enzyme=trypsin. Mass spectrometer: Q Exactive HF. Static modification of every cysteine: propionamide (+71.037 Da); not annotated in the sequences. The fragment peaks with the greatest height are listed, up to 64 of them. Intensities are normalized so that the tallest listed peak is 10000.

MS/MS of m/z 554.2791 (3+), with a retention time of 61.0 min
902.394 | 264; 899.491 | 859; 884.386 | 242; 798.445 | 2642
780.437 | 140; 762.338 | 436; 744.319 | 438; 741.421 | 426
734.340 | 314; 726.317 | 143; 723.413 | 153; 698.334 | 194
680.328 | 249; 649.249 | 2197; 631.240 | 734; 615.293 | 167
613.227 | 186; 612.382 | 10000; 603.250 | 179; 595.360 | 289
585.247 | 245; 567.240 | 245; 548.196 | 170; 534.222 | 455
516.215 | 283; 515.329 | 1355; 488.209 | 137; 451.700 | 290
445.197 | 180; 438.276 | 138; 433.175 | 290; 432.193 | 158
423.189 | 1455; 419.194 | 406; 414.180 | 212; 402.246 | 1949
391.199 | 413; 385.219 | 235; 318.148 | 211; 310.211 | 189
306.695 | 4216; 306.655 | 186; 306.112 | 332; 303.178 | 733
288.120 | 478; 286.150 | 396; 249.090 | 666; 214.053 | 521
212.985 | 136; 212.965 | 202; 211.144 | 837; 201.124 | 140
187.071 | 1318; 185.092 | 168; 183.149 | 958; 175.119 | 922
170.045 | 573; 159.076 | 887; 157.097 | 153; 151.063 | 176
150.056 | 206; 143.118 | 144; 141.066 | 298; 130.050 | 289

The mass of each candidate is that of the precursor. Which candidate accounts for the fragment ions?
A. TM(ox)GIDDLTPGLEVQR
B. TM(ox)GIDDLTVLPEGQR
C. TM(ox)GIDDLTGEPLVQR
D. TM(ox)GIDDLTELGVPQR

Answer: C

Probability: 99%
Annotation:
  612.382 y5+
  306.695 y5++
  798.445 y7+
  649.249 b6+
  402.246 y3+
  515.329 y4+
  187.071 int(GE)
  183.149 int(PL-CO)
  175.119 y1+
  159.076 int(TG)
  899.491 y8+
  211.144 int(PL)
  631.240 b6-H2O+
  303.178 y2+
  249.090 b2+
  288.120 int(TGE)
  534.222 b5+
  744.319 b7-H2O+
  762.338 b7+
  741.421 y6+
  391.199 a4+
  419.194 b4+
  286.150 y2-NH3+
  306.112 b3+
  734.340 a7+
  141.066 int(TG-H2O)
  433.175 int(M(ox)GID)
  595.360 y5-NH3+
  516.215 b5-H2O+
  902.394 b9-H2O+
  585.247 b6-CH4SO+
  385.219 y3-NH3+
  318.148 int(M(ox)GI)
  698.334 b7-CH4SO+
  310.211 int(PLV)
  185.092 b2-CH4SO+
  723.413 y6-H2O+
  780.437 y7-H2O+